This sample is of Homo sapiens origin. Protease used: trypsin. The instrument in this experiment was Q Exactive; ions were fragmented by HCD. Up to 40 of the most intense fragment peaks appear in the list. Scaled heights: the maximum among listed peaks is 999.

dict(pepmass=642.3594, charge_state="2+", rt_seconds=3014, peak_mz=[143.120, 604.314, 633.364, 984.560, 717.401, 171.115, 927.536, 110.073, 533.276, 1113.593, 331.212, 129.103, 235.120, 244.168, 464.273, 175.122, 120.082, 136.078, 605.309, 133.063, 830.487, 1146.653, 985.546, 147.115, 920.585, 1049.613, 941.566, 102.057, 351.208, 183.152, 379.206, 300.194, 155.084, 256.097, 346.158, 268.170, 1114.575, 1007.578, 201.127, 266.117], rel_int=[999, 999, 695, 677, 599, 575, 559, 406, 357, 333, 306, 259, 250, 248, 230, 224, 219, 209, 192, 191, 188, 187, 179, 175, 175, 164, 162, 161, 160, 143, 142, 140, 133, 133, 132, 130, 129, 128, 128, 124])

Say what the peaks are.
175.122 [y1 +R], 331.212 [y3 +VG], 533.276 [y5 +SD], 604.314 [y6 +A], 717.401 [y7 +L], 830.487 [y8 +L], 927.536 [y9 +P], 464.273 [y9++], 984.560 [y10 +G], 1113.593 [y11 +E], 171.115 [b2 +GI], 143.120 [a2], 633.364 [precursor-H2O++], 155.084 [int(GP)], 268.170 [int(GPL)], 102.057 [immonium E]

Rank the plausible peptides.
GIEGPLLASDVGR
Reliability: very strong, 99%

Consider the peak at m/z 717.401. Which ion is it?
That's y7 at m/z 717.401, in other words the last 7 residues (LASDVGR), charge 1+.

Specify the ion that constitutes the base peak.
The signal at m/z 143.120 corresponds to a2, namely the first 2 residues (GI), charge 1+, minus CO.

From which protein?
Protein SON (SON, P18583), residues 1751 to 1763.